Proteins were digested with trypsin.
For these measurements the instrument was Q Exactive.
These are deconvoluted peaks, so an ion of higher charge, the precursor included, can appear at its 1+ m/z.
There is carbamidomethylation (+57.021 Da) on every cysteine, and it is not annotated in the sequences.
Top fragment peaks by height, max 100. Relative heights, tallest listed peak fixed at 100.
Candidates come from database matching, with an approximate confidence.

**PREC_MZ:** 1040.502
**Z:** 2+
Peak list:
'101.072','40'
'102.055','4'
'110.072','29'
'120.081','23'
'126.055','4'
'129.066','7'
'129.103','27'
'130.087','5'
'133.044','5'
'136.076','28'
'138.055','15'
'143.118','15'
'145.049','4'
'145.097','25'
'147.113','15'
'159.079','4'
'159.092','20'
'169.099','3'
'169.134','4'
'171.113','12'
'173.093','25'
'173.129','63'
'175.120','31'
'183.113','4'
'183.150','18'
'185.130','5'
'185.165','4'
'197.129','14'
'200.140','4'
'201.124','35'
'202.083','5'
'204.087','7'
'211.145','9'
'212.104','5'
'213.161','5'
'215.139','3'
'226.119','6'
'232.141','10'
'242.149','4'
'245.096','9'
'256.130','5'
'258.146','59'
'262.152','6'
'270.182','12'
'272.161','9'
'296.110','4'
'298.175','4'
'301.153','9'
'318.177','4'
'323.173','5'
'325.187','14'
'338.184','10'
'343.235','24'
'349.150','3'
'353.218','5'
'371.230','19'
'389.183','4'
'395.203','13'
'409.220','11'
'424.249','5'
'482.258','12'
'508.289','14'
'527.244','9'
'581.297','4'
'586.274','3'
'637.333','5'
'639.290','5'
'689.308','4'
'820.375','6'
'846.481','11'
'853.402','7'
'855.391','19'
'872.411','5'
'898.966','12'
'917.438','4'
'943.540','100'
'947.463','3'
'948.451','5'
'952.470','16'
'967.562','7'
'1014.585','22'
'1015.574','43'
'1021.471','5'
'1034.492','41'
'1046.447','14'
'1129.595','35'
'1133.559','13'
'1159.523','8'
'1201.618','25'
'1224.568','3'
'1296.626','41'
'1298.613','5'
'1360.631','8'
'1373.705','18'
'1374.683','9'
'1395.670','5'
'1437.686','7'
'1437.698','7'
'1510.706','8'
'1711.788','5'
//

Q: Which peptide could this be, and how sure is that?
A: SAPLNSDVYVSFYEIYGR
ID confidence: 99%
Alternatives: nothing close

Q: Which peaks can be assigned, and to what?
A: 102.06 (imm(E)); 120.08 (imm(F)); 136.08 (imm(Y)); 159.08 (b2); 175.12 (y1); 232.14 (y2); 256.13 (b3); 395.20 (y3); 508.29 (y4); 637.33 (y5); 947.46 (b9); 952.47 (y16-H2O++); 1034.49 (y8); 1133.56 (b11); 1296.63 (y10); 1395.67 (y11); 1510.71 (y12); 1711.79 (y14)